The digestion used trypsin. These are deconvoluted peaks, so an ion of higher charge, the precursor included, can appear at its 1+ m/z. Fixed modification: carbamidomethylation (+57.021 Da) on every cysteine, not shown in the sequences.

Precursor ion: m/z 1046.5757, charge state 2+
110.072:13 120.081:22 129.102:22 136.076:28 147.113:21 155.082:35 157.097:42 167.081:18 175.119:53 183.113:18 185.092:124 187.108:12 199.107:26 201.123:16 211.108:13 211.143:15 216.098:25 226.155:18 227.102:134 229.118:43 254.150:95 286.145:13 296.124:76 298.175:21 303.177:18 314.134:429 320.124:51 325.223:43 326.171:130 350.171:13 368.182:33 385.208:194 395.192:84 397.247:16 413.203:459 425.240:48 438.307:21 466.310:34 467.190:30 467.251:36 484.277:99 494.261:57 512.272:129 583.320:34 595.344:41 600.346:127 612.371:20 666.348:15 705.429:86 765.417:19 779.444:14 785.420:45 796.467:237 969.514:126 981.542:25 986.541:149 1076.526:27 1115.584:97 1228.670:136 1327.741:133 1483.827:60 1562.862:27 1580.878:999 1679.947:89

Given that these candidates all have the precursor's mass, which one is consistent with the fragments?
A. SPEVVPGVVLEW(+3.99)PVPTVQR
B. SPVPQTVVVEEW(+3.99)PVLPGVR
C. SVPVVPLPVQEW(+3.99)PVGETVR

Best fit: A

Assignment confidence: strong, 90%
Labelled peaks: 155.08 is int. PG, 157.10 is a2, 167.08 is b2-H2O, 175.12 is y1, 183.11 is int. TV-H2O, 185.09 is b2, 199.11 is int. PT, 201.12 is int. TV, 211.11 is int. EV-H2O, 227.10 is int. PE, 229.12 is int. EV, 254.15 is int. VPG, 296.12 is b3-H2O, 298.18 is int. VPT, 303.18 is y2, 314.13 is b3, 320.12 is int. EW(+3.99), 326.17 is int. PEV, 385.21 is a4, 395.19 is b4-H2O, 397.25 is int. VPTV, 413.20 is b4, 425.24 is int. PEVV, 484.28 is a5, 494.26 is b5-H2O, 512.27 is b5, 583.32 is y5-NH3, 595.34 is int. PGVVLE, 600.35 is y5, 666.35 is b7, 765.42 is b8, 779.44 is y7-NH3, 796.47 is y7, 969.51 is y8-NH3, 986.54 is y8, 1115.58 is y9, 1228.67 is y10, 1327.74 is y11, 1483.83 is y13, 1562.86 is y14-H2O, 1580.88 is y14, 1679.95 is y15